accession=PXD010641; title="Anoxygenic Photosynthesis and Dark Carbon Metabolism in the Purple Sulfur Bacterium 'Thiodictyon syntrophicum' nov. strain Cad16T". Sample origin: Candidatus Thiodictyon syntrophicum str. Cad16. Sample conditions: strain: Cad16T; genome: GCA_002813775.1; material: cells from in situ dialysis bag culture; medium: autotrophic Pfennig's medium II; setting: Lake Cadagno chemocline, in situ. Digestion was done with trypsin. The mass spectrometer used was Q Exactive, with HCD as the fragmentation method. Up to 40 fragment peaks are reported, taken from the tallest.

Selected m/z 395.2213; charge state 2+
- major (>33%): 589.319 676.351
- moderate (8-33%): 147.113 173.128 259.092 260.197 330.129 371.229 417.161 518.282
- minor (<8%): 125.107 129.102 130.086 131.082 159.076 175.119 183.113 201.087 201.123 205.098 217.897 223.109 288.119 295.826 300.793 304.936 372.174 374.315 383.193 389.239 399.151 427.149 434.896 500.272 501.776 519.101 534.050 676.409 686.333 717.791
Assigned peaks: 147.113 y1 +K, 260.197 y2 +I, 389.239 y3 +E, 518.282 y4 +E, 589.319 y5 +A, 676.351 y6 +S, 201.123 b2 +LS, 129.102 y1-H2O, 130.086 y1-NH3, 371.229 y3-H2O, 500.272 y4-H2O, 183.113 b2-H2O, 383.193 b4-H2O, 173.128 a2, 131.082 int SA-CO, 159.076 int SA, 201.087 int AE, 259.092 int EE, 288.119 int SAE, 330.129 int AEE, 372.174 int EEI, 417.161 int SAEE
Proposed sequence: LSAEEIK
Assignment confidence: near certain
Calculated mass: 788.4280 Da
Error: +0.1 ppm
Bond coverage: 6 of 6
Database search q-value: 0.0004
From protein: Cbb3-type cytochrome c oxidase subunit (THSYN_08775, A0A2K8U651)
Protein positions: 285-291
Observed mass: 788.428 Da
Residues whose order the peaks leave open: none